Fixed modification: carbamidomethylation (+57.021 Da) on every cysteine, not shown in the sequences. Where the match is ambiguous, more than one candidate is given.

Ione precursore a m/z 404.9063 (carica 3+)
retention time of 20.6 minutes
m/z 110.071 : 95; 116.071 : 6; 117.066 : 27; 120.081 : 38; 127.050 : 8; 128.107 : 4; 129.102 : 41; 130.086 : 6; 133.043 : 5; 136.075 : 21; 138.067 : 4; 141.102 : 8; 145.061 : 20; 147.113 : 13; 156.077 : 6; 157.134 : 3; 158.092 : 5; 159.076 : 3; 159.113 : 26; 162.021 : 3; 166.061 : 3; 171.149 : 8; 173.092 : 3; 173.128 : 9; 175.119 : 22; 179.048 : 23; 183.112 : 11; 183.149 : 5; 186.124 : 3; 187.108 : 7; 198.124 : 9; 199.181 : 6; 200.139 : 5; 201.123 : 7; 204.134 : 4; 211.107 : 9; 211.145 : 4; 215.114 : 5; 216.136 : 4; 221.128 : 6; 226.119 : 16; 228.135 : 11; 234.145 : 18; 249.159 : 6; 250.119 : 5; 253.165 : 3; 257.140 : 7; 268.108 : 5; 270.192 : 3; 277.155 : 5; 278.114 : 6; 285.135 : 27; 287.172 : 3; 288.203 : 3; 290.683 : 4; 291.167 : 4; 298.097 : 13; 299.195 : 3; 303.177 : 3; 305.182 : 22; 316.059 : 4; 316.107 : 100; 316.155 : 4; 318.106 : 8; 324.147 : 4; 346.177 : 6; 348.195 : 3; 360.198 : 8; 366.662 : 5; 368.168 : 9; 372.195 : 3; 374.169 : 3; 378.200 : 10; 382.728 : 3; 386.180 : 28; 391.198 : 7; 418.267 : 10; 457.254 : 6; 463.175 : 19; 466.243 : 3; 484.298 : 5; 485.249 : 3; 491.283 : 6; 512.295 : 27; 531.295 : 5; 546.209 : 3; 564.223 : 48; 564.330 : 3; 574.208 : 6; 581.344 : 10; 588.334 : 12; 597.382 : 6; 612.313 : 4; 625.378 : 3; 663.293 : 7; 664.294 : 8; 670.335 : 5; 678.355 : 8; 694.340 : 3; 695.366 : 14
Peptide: LRQNLPLSSGK
ID confidence: 90%
Modified residues: none
Chemical formula: C52H93N17O16
Precursor error: -1.3 ppm
Cleavages seen: 8 of 10
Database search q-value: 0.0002
Species: Homo sapiens
Neutral mass: 1211.697 Da
Termini: one end was not made by the enzyme
Peak assignments: 129.102 is y1-H2O; 130.086 is y1-NH3; 147.113 is y1; 186.124 is y2-H2O; 187.108 is y2-NH3; 204.134 is y2; 253.165 is b2-NH3; 270.192 is b2; 291.167 is y3; 378.200 is y4; 484.298 is a4; 491.283 is y5; 512.295 is b4; 588.334 is y6; 597.382 is a5; 625.378 is b5

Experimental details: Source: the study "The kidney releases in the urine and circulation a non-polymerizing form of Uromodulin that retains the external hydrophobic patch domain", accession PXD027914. Species of origin: Homo sapiens. Sample details: material: urine; method: Orbitrap Exploris 480, FAIMS 3 compensation voltages, 180 min gradient. Protease: trypsin. Dissociation method: HCD.